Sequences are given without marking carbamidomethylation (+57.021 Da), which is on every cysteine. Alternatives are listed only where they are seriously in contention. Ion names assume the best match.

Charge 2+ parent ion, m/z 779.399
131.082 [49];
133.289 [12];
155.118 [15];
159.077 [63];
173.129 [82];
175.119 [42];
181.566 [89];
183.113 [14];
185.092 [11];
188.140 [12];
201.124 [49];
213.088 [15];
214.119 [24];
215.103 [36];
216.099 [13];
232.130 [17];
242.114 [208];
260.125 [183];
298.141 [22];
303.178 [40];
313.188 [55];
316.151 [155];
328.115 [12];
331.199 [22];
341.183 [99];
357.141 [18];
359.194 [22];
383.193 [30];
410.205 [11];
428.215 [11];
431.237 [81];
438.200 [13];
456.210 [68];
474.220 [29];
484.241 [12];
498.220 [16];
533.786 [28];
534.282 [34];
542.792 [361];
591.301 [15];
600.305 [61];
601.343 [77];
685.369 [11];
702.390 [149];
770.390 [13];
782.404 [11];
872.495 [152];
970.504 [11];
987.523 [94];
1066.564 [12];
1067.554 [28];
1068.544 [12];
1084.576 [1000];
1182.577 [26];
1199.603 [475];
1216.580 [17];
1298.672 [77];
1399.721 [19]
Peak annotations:
175.12 → y_1
303.18 → y_2
431.24 → y_3
601.34 → y_4
702.39 → y_5
872.50 → y_6
987.52 → y_7
1084.58 → y_8
542.79 → y_8^2
1199.60 → y_9
600.31 → y_9^2
1298.67 → y_10
1399.72 → y_11
159.08 → b_2
260.13 → b_3
359.19 → b_4
474.22 → b_5
685.37 → y_5-17
970.50 → y_7-17
1066.56 → y_8-18
1067.55 → y_8-17
533.79 → y_8-18^2
534.28 → y_8-17^2
1182.58 → y_9-17
591.30 → y_9-18^2
242.11 → b_3-18
341.18 → b_4-18
456.21 → b_5-18
131.08 → a_2
232.13 → a_3
331.20 → a_4
770.39 → p-18^2
173.13 → int TV-28
183.11 → int TV-18
185.09 → int DP-28
201.12 → int TV
213.09 → int DP
215.10 → int VD
298.14 → int TVD-18
316.15 → int TVD
328.12 → int DPD
383.19 → int PDK[Acetyl]
484.24 → int PDK[Acetyl]T
498.22 → int DPDK[Acetyl]
782.40 → int PDK[Acetyl]TK[Acetyl]Q
ID: SATVDPDK[Acetyl]TK[Acetyl]QQR
How sure: highly likely, 90%
PTMs: acetylation on K8 and acetylation on K10 | Calculated monoisotopic mass: 1556.7794 Da | Share of listed intensity explained: 93% | Backbone bonds with an ion: 11 of 12 | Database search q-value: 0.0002 | Source protein: Nucleolar protein NET1 (NET1, P47035) | Taxon: Saccharomyces cerevisiae | Measured neutral mass: 1556.783 Da | Order taken from the database: S1-A2

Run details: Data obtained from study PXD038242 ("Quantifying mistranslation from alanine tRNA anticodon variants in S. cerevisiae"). In terms of species, the sample is from Saccharomyces cerevisiae. Sample details: material: cells; medium: medium lacking leucine and uracil. Digestion enzyme: trypsin. Fragmentation was carried out by HCD, with Orbitrap Eclipse as the instrument.